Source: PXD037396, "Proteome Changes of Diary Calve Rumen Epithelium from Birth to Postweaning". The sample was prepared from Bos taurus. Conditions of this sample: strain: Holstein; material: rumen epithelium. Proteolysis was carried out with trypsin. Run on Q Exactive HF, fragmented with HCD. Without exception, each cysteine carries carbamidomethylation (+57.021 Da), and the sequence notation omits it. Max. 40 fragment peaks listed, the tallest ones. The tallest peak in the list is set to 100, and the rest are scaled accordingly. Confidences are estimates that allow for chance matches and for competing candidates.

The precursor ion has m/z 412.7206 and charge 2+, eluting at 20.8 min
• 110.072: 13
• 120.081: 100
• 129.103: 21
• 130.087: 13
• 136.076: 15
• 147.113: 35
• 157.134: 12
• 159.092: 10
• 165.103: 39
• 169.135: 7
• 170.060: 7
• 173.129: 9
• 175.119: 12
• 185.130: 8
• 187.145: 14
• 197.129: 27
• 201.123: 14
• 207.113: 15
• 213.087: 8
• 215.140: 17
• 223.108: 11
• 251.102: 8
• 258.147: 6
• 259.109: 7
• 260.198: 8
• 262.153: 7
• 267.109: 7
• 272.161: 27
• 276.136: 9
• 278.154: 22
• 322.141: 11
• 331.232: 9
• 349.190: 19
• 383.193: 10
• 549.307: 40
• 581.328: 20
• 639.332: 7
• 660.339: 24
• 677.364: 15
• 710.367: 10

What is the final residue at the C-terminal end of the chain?
Lysine [K].

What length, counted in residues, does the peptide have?
Its length is 7 residues.

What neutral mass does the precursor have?
The calculation (m/z − 1.00728) × 2 returns 823.427 Da.

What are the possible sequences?
FQSLAMK [0.99]

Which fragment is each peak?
{"120.08": "immonium F", "129.10": "y(1)-H2O", "130.09": "y(1)-NH3", "147.11": "y(1)", "157.13": "internal-LA-CO", "173.13": "internal-SL-CO", "185.13": "internal-LA", "201.12": "internal-SL", "259.11": "b(2)-NH3", "272.16": "internal-SLA", "276.14": "b(2)", "278.15": "y(2)", "349.19": "y(3)", "549.31": "y(5)", "660.34": "y(6)-NH3", "677.36": "y(6)"}

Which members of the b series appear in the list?
b2.